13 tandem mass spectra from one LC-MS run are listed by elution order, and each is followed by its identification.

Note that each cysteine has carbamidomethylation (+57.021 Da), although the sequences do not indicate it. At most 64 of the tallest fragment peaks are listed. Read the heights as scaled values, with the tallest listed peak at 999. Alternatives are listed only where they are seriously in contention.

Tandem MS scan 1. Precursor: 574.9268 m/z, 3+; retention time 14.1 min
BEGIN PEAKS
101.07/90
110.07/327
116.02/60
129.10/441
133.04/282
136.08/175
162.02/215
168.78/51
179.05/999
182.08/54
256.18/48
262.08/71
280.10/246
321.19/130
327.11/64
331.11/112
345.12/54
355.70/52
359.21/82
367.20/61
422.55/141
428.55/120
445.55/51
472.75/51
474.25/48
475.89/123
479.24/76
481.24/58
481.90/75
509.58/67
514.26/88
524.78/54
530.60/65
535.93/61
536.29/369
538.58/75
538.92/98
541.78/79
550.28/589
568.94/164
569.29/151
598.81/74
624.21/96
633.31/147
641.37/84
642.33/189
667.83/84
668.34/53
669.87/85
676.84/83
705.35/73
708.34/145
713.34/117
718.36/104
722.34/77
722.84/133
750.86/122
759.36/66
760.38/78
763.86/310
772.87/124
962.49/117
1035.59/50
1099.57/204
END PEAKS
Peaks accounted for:
179.05: y1+
280.10: y2+
624.21: y5+
256.18: b2+
641.37: b6+
321.19: b6++
962.49: b9+
1099.57: b10+
550.28: b10++
598.81: b11++
642.33: b12++
722.34: b13++
772.87: b14++
262.08: y2-H2O+
355.70: b7-H2O++
472.75: b9-H2O++
541.78: b10-NH3++
713.34: b13-H2O++
763.86: b14-H2O++
327.11: internal PSC-H2O
345.12: internal PSC
110.07: Imm-H
133.04: Imm-C(cam)
136.08: Imm-Y
722.84: b13++ 13C
Sequence: VRAKADSAYHPSCTC, very high, 99%
Cleavages seen: 8 of 14; Protein match: Choline dehydrogenase, mitochondrial (CHDH, Q8NE62); Peptide ends: one end was not made by the enzyme; Order not shown by the fragments: V1-R2, A3-D6, S7-Y9

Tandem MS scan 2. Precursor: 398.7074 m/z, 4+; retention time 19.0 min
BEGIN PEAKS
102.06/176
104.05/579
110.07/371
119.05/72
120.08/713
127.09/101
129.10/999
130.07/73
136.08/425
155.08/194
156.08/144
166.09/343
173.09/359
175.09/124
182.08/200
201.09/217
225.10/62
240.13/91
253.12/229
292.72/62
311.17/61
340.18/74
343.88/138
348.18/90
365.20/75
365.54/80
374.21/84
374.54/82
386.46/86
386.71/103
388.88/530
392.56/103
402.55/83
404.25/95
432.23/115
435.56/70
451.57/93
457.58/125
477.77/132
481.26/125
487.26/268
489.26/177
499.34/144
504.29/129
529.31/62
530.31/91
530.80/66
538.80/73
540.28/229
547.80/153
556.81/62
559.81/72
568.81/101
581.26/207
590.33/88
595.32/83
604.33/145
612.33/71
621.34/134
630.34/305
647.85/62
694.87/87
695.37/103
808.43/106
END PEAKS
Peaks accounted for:
166.09: y1+
253.12: y2+
311.17: y8+++
530.31: y9++
630.34: y11++
694.87: y12++
487.26: y13+++
621.34: y11-H2O++
175.09: a2+
102.06: Imm-E
104.05: Imm-M
110.07: Imm-H
120.08: Imm-F
695.37: y12++ 13C
Sequence: MAEAEKRVKASHSF at M+1, very high, 99%
Cleavages seen: 7 of 13; Protein match: Beta-soluble NSF attachment protein (NAPB, Q9H115); Order not shown by the fragments: A4-E5, R7-H12

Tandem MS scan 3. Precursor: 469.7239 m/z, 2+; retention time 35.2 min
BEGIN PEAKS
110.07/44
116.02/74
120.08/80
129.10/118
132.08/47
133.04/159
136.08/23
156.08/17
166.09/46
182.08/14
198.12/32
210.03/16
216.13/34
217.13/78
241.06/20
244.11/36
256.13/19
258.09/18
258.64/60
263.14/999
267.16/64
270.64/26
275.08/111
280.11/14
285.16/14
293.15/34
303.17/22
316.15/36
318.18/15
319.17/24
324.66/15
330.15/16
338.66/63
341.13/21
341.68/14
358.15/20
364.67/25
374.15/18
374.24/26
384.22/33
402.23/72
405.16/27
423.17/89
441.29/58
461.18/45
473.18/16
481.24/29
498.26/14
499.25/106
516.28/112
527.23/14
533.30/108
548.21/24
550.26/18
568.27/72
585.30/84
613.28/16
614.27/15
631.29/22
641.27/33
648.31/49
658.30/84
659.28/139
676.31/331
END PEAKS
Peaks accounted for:
166.09: y1+
263.14: y2+
423.17: y3+
216.13: b2+
303.17: b3+
402.23: b4+
516.28: b5+
258.64: b5++
676.31: b6+
338.66: b6++
405.16: y3-H2O+
198.12: b2-H2O+
285.16: b3-H2O+
384.22: b4-H2O+
498.26: b5-H2O+
499.25: b5-NH3+
658.30: b6-H2O+
659.28: b6-NH3+
330.15: b6-NH3++
374.24: a4+
648.31: a6+
258.09: internal CP
275.08: internal NC
374.15: internal VNC
461.18: internal SVNC
120.08: Imm-F
133.04: Imm-C(cam)
Sequence: KSSVNCPF, very high, 99%
Cleavages seen: 6 of 7; Protein match: ATP-dependent RNA helicase A (DHX9, Q08211); Peptide ends: one end was not made by the enzyme; Order not shown by the fragments: K1-S2

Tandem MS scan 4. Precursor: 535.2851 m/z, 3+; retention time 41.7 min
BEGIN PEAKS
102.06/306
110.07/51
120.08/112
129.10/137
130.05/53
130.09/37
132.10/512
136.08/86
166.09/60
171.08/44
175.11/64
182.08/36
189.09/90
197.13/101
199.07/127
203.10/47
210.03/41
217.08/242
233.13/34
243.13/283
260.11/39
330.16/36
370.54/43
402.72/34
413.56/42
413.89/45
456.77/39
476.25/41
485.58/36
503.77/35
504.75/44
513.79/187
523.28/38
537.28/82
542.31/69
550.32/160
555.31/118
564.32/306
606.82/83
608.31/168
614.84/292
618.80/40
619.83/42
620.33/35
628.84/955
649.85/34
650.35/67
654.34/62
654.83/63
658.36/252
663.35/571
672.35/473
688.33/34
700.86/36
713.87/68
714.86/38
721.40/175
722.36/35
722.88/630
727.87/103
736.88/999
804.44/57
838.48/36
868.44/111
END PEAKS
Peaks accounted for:
132.10: y1+
456.77: b8++
513.79: b9++
564.32: b10++
628.84: b11++
672.35: b12++
736.88: b13++
243.13: y2-H2O+
330.16: y3-H2O+
838.48: b7-NH3+
555.31: b10-H2O++
619.83: b11-H2O++
620.33: b11-NH3++
663.35: b12-H2O++
727.87: b13-H2O++
189.09: internal ES-CO
199.07: internal ES-H2O
217.08: internal ES
102.06: Imm-E
Sequence: TRIRSQIGNTESEL, high, 90%
Cleavages seen: 6 of 13; Protein match: Ganglioside-induced differentiation-associated protein 1 (GDAP1, Q8TB36); Peptide ends: one end was not made by the enzyme; Order not shown by the fragments: T1-G8

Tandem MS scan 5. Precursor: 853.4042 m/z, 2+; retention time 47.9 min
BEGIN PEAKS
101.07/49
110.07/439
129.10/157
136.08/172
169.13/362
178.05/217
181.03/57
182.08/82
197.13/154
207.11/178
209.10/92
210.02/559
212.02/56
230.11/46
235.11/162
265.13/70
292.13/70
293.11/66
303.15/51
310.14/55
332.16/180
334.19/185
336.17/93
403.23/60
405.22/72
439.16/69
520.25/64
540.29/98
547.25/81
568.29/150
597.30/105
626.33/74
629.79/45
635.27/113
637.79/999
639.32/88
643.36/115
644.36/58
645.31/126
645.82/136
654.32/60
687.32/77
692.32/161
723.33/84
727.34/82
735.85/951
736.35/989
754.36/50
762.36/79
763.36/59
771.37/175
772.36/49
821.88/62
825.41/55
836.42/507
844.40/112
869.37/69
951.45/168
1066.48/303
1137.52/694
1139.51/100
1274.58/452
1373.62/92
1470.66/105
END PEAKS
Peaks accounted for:
182.08: y1+
310.14: y2+
723.33: y6+
836.42: y7+
951.45: y8+
1066.48: y9+
1137.52: y10+
1274.58: y11+
637.79: y11++
687.32: y12++
735.85: y13++
771.37: y14++
235.11: b2+
332.16: b3+
568.29: b5+
639.32: b6+
754.36: b7+
869.37: b8+
762.36: b14++
292.13: y2-H2O+
293.11: y2-NH3+
727.34: y13-NH3++
207.11: a2+
540.29: a5+
169.13: internal PV-CO
197.13: internal PV
209.10: internal HA
334.19: internal PVH
405.22: internal APVH
439.16: internal HADD
520.25: internal PVHAD
635.27: internal PVHADD
101.07: Imm-Q
110.07: Imm-H
136.08: Imm-Y
736.35: y13++ 13C
Sequence: YAPVHADDLREGAQY at M+1, very high, 99%
Cleavages seen: 11 of 14; Protein match: Solute carrier family 12 member 2 (SLC12A2, P55011); Order not shown by the fragments: R10-A13

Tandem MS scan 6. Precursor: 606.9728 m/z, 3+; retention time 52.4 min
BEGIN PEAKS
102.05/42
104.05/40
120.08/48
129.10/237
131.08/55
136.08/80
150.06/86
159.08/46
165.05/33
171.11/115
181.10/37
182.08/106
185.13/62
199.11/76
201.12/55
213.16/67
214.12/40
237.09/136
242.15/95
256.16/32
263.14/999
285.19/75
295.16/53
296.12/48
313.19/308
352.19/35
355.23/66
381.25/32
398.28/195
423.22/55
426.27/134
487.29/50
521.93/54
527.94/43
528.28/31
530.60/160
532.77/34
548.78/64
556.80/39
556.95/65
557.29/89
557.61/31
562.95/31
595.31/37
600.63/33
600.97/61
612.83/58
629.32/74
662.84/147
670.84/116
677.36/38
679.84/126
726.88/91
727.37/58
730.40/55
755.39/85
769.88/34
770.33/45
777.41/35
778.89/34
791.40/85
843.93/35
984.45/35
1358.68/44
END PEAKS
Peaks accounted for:
263.14: y2+
159.08: b2+
487.29: b5+
730.40: b7+
629.32: b12++
1358.68: b13+
679.84: b13++
778.89: b15++
670.84: b13-H2O++
769.88: b15-H2O++
131.08: a2+
600.97: prec-H2O+++
102.05: Imm-E
120.08: Imm-F
Sequence: SATKVKDPTEEATPTPF, high, 90%
Cleavages seen: 6 of 16; Protein match: Rab3 GTPase-activating protein non-catalytic subunit (RAB3GAP2, Q9H2M9); Peptide ends: one end was not made by the enzyme; Order not shown by the fragments: S1-A2, T3-V5, K6-D7, P8-A12, P14-T15, P16-F17

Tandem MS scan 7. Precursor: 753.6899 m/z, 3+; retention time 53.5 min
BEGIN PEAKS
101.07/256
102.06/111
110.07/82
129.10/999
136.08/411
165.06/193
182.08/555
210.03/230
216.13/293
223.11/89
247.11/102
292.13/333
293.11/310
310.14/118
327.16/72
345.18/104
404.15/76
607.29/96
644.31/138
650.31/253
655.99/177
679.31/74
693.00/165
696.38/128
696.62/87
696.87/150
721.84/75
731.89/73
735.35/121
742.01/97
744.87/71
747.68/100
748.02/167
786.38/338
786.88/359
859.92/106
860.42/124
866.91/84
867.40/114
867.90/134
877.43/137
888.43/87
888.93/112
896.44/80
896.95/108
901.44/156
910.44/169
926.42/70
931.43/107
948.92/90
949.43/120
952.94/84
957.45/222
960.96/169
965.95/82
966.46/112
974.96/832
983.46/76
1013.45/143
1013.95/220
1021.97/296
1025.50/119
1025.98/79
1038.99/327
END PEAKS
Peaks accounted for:
182.08: y1+
310.14: y2+
877.43: y15++
957.45: y16++
1021.97: y17++
216.13: b2+
345.18: b3+
786.38: b14++
859.92: b15++
910.44: b16++
974.96: b17++
1038.99: b18++
292.13: y2-H2O+
293.11: y2-NH3+
948.92: y16-NH3++
1013.45: y17-NH3++
327.16: b3-H2O+
901.44: b16-H2O++
965.95: b17-H2O++
747.68: prec-NH3+++
101.07: Imm-Q
102.06: Imm-E
136.08: Imm-Y
786.88: b14++ 13C
860.42: b15++ 13C
1013.95: y17-NH3++ 13C
Sequence: SKECPVDRTGRVADFTEQY at M+1, very high, 99%
Cleavages seen: 8 of 18; Protein match: RNA-binding protein 4B (RBM4B, Q9BQ04); Order not shown by the fragments: S1-K2, P5-D14

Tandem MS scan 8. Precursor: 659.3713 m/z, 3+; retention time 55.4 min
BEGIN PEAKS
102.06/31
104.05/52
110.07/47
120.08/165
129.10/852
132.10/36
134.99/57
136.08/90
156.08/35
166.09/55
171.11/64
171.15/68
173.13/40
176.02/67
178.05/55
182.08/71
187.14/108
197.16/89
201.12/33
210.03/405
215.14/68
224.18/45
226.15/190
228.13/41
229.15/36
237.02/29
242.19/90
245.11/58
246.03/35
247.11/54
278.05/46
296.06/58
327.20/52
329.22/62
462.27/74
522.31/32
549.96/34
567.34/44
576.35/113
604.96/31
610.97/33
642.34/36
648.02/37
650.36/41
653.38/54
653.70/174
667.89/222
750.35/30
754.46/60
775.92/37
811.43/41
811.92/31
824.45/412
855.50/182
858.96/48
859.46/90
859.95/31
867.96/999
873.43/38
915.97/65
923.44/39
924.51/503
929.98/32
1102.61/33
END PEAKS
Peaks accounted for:
132.10: y1+
667.89: y12++
775.92: y14++
824.45: y15++
867.96: y16++
924.51: y17++
242.19: b2+
329.22: b3+
642.34: b6+
215.14: y2-H2O+
858.96: y16-H2O++
224.18: b2-H2O+
653.70: prec-NH3+++
173.13: internal LS-CO
201.12: internal LS
228.13: internal NL
110.07: Imm-H
859.46: y16-H2O++ 13C
Sequence: KLSPTDNLPRGSRAHITL, high, 90%
Cleavages seen: 6 of 17; Protein match: 2',3'-cyclic-nucleotide 3'-phosphodiesterase (CNP, P09543); Peptide ends: one end was not made by the enzyme; Order not shown by the fragments: T5-D6, N7-T17

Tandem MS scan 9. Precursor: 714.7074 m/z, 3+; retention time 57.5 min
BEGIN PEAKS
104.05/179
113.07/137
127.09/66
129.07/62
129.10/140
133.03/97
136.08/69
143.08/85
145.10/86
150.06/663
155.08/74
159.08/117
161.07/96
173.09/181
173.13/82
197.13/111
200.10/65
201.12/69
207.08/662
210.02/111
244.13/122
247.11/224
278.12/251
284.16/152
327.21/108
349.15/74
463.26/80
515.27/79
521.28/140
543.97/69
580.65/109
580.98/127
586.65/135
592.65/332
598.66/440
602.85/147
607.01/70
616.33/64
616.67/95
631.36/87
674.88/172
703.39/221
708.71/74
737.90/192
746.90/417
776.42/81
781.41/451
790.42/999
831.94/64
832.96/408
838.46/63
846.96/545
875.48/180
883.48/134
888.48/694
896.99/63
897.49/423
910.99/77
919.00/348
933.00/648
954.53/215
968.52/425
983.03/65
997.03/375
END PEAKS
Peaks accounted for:
150.06: y1+
207.08: y2+
278.12: y3+
349.15: y4+
327.21: b3+
602.85: b12++
631.36: b13++
674.88: b14++
703.39: b15++
746.90: b16++
790.42: b17++
846.96: b18++
897.49: b19++
933.00: b20++
968.52: b21++
997.03: b22++
737.90: b16-H2O++
781.41: b17-H2O++
888.48: b19-H2O++
708.71: prec-H2O+++
129.07: internal AG
143.08: internal AA
145.10: internal TA-CO
155.08: internal TA-H2O
173.09: internal TA
173.13: internal LS-CO
200.10: internal AAG
201.12: internal LS
244.13: internal TAA
104.05: Imm-M
Sequence: GLRPAPAGRLSQGSGSSITAAGM, very high, 99%
Cleavages seen: 12 of 22; Protein match: Ras/Rap GTPase-activating protein SynGAP (SYNGAP1, Q96PV0); Peptide ends: one end was not made by the enzyme; Order not shown by the fragments: G1-R3, P4-Q12

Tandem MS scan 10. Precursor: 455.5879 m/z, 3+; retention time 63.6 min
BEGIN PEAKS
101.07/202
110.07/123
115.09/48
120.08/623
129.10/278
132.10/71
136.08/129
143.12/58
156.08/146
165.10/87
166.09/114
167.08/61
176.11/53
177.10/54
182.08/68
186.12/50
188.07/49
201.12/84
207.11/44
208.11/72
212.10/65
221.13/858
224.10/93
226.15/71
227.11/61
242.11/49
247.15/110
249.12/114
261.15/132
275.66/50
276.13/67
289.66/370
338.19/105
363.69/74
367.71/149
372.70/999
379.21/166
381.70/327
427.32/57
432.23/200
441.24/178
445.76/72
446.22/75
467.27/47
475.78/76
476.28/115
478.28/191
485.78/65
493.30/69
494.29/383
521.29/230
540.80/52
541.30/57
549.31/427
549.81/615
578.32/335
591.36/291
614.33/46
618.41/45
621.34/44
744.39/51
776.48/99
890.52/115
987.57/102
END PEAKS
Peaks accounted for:
166.09: y1+
379.21: y3+
478.28: y4+
591.36: y5+
776.48: y7+
890.52: y8+
445.76: y8++
987.57: y9+
494.29: y9++
249.12: b2+
485.78: y9-NH3++
549.81: y10-NH3++
221.13: a2+
101.07: Imm-Q
120.08: Imm-F
Sequence: TFQPNGKLVGRF at M+1, very high, 99%
Cleavages seen: 8 of 11; Protein match: Tripartite motif-containing protein 3 (TRIM3, O75382); Order not shown by the fragments: T1-F2, G6-K7, G10-R11

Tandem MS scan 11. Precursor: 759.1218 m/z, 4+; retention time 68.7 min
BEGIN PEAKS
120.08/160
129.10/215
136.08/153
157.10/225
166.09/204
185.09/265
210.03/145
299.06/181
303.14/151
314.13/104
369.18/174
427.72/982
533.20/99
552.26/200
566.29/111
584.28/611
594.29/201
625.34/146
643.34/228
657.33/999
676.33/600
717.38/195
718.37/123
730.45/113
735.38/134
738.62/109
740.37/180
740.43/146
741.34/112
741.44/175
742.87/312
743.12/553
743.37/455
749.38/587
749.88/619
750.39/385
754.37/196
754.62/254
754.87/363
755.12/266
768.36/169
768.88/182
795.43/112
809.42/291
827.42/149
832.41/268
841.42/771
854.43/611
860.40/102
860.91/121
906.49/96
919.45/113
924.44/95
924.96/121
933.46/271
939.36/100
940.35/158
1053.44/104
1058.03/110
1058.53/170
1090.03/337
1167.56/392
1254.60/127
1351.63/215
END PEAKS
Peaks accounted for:
166.09: y1+
854.43: y6+
427.72: y6++
1167.56: y9+
584.28: y9++
1254.60: y10+
1351.63: y11+
676.33: y11++
768.36: y13++
860.40: y15++
552.26: b10++
657.33: b12++
749.38: b14++
841.42: b16++
933.46: b18++
1090.03: b21++
832.41: b16-H2O++
742.87: prec-CH4SO++++
754.37: prec-H2O++++
754.62: prec-NH3++++
157.10: internal PS-CO
185.09: internal PS
314.13: internal PTD
369.18: internal PSPS
120.08: Imm-F
743.12: prec-CH4SO++++ 13C
743.37: prec-CH4SO++++ 13C2
749.88: b14++ 13C
754.87: prec-NH3++++ 13C
755.12: prec-NH3++++ 13C2
Sequence: ERVRM(+15.99)GPSSSPIPSPSPSPTDPKRCFF at M+1, high, 90%
Cleavages seen: 8 of 26; Protein match: Protein kinase C gamma type (PRKCG, P05129); Order not shown by the fragments: E1-S10, P11-I12, P13-S14, P15-S16, P19-D21, P22-F26

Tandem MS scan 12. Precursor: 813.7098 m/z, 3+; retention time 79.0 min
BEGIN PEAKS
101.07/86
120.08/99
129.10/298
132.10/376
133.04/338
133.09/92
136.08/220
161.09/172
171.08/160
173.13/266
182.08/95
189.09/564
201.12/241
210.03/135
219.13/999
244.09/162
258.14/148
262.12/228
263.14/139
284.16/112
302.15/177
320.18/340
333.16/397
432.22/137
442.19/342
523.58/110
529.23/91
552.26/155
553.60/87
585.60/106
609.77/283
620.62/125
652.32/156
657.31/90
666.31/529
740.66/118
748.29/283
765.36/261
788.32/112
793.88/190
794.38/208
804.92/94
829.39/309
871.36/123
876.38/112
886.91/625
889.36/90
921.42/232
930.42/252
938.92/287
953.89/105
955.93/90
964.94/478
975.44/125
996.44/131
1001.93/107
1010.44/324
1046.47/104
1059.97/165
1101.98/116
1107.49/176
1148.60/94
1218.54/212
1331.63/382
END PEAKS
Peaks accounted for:
132.10: y1+
219.13: y2+
320.18: y3+
666.31: y6+
1010.44: y10+
1107.49: y11+
748.29: b6+
876.38: b7+
975.44: b8+
552.26: b9++
1218.54: b10+
609.77: b10++
1331.63: b11+
765.36: b13++
793.88: b14++
829.39: b15++
886.91: b16++
930.42: b17++
1059.97: b19++
201.12: y2-H2O+
657.31: b11-H2O++
921.42: b17-H2O++
1001.93: b18-NH3++
1101.98: b20-NH3++
189.09: a2+
244.09: internal QD
442.19: internal PTGAD
101.07: Imm-Q
133.04: Imm-C(cam)
794.38: b14++ 13C
Sequence: DTDREMKVQDIPTGADSCVTSL at M+1, very high, 99%
Cleavages seen: 15 of 21; Protein match: Regulatory-associated protein of mTOR (RPTOR, Q8N122); Order not shown by the fragments: D1-M6, C18-V19

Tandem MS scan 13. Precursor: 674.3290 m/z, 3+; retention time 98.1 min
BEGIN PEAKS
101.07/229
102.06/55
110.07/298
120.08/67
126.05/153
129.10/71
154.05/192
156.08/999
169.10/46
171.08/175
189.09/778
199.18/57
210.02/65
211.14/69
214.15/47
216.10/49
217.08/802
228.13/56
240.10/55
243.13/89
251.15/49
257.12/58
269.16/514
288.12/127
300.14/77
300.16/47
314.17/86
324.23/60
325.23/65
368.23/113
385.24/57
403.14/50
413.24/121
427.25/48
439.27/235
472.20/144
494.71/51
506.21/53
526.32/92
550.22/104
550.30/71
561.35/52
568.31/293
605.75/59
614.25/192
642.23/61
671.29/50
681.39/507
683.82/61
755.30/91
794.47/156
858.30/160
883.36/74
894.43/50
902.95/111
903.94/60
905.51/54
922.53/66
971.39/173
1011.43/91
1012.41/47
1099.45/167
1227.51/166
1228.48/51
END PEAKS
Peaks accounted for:
156.08: y1+
269.16: y2+
368.23: y3+
439.27: y4+
568.31: y5+
681.39: y6+
794.47: y7+
922.53: y8+
902.95: y16++
217.08: b2+
288.12: b3+
403.14: b4+
858.30: b8+
971.39: b9+
1099.45: b10+
550.22: b10++
1227.51: b11+
614.25: b11++
251.15: y2-H2O+
550.30: y5-H2O+
905.51: y8-NH3+
894.43: y16-NH3++
605.75: b11-NH3++
189.09: a2+
243.13: internal LE
257.12: internal QQ
314.17: internal LEA
413.24: internal LEAV
427.25: internal ILEA
101.07: Imm-Q
102.06: Imm-E
110.07: Imm-H
Sequence: SEADASHCIQQILEAVLH, very high, 99%
Cleavages seen: 13 of 17; Peptide ends: one end was not made by the enzyme; Order not shown by the fragments: S1-E2, A5-C8

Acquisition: Sample species: Homo sapiens. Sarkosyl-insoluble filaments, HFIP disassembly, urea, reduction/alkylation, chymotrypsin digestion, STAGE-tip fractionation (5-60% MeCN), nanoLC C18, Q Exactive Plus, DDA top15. Experimental condition: material: prefrontal cortex, sarkosyl-insoluble filament extract; clinical group: FTLD-TDP type C; extract: sarkosyl-insoluble, chymotrypsin digest; fraction: 2. Proteolytic enzyme: chymotrypsin. Mass spectrometer: Q Exactive Plus. Fragmentation method: HCD.